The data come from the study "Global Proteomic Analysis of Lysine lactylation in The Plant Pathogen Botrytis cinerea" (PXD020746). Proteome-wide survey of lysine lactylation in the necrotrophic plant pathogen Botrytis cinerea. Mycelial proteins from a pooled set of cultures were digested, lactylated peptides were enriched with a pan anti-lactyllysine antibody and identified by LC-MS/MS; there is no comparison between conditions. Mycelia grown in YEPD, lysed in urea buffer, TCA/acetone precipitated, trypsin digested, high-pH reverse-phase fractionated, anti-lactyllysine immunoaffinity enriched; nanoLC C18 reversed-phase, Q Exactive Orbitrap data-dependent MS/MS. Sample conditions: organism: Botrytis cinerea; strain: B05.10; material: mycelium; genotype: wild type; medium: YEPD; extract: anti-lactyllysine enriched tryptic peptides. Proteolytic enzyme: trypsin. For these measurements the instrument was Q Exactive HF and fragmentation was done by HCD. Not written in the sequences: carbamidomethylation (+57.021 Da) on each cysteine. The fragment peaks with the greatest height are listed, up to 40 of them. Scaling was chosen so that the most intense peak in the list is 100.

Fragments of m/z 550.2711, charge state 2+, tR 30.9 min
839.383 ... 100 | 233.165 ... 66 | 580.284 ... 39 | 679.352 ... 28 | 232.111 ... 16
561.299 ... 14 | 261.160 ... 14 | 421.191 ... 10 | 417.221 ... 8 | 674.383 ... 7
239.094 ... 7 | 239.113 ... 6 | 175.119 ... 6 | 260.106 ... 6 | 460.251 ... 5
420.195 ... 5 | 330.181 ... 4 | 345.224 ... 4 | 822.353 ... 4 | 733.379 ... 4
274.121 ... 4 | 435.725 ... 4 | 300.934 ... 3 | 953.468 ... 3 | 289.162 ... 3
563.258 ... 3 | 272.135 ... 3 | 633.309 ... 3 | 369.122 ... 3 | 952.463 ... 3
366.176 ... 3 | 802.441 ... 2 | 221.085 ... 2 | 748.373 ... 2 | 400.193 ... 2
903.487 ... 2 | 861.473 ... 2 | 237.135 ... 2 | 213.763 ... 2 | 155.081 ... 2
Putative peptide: FICVYQNR (prob. 99%)
Calculated monoisotopic mass: 1098.5280 Da
Explained intensity: 79%
Observed mass: 1098.528 Da
Residues the ladder does not order: none
Fragment ions: y(1) (175.119), y(2) (289.162), y(3) (417.221), y(4) (580.284), y(5) (679.352), y(6) (839.383), y(6)++ (420.195), y(7) (952.463), b(2) (261.160), b(3) (421.191), y(2)-NH3 (272.135), y(3)-NH3 (400.193), y(4)-NH3 (563.258), y(6)-NH3 (822.353), a(2) (233.165), internal-CV-CO (232.111), internal-CV (260.106), internal-IC (274.121), y(7) isotope (953.468)